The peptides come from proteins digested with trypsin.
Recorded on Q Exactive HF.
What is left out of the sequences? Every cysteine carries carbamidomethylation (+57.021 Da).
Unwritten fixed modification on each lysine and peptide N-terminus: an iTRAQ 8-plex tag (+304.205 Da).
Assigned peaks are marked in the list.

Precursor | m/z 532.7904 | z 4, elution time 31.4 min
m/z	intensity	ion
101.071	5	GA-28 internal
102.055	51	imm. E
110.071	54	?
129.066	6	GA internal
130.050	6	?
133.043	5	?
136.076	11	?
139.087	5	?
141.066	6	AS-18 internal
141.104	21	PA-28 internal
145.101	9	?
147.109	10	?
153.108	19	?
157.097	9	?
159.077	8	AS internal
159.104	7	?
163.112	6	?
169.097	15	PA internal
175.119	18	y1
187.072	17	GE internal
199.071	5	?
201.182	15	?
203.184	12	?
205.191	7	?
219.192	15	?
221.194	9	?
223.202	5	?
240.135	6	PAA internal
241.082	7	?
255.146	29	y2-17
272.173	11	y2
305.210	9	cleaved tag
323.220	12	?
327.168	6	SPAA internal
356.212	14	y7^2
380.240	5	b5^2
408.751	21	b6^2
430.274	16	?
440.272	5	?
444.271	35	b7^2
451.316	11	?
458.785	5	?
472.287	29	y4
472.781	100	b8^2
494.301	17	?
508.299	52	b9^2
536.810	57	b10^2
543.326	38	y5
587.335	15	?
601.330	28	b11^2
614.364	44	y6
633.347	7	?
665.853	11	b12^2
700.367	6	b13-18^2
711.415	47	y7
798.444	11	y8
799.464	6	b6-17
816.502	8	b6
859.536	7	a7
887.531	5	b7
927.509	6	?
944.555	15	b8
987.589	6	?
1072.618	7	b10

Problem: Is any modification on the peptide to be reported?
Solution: Nope.

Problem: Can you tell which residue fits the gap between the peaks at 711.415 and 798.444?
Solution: Taking the difference yields 87.029, in agreement with serine (S), residue mass 87.032.

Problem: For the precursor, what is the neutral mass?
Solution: 2127.132 Da, which is the difference m/z − 1.00728 multiplied by 4.

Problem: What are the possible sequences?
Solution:
1. RGLGAGAGAGEESPAASLPR (prob. 99%)

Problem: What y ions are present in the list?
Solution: y1, y2, y4, y5, y6, y7 and y8.

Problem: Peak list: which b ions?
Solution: b5, b6, b7, b8, b9, b10, b11 and b12.

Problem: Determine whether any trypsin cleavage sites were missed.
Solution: Total missed: 1 (after R1).

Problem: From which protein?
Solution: Membrane-associated progesterone receptor component 1 (PGRMC2, A0A452FP89), residues 102 to 121 (other genes whose proteins hold it: 1).